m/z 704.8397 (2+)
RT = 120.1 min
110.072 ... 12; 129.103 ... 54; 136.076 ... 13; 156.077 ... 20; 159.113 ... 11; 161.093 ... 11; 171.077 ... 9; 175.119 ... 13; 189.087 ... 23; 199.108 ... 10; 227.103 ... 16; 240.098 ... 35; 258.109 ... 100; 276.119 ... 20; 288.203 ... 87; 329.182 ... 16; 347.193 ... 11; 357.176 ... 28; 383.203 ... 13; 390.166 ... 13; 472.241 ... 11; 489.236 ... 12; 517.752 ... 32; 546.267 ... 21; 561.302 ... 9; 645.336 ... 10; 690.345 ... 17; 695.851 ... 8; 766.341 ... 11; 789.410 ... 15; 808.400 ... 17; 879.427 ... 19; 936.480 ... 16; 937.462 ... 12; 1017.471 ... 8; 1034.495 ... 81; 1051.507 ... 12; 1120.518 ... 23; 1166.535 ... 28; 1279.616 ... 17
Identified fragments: Imm-H at 110.072 | Imm-Y at 136.076 | y1 at 156.077 | a2 at 161.093 | b2-H2O at 171.077 | b2 at 189.087 | internal-PE-CO at 199.108 | internal-PE at 227.103 | b3-H2O at 258.109 | b3 at 276.119 | b4-H2O at 357.176 | y3 at 383.203 | internal-PEY at 390.166 | b5 at 472.241 | internal-VPEY at 489.236 | y8++ at 517.752 | y4 at 546.267 | y5 at 645.336 | internal-PEYVYN at 766.341 | y6 at 808.400 | y8-NH3 at 1017.471 | y8 at 1034.495
Leading candidate: TSSVPEYVYNLH (99%)
Molecular formula: C64H93N15O21
Theoretical neutral mass: 1407.6670 Da
Share of listed intensity explained: 55%
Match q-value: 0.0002
Protein: Plakophilin-2 (PKP2, Q99959)
Protein's organism: Homo sapiens
Observed mass: 1407.665 Da
Peptide ends: one end was not made by the enzyme

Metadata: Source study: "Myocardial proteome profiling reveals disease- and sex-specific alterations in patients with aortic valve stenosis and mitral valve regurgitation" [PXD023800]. organism=Homo sapiens. Protease used: trypsin. Fragmentation mode: HCD.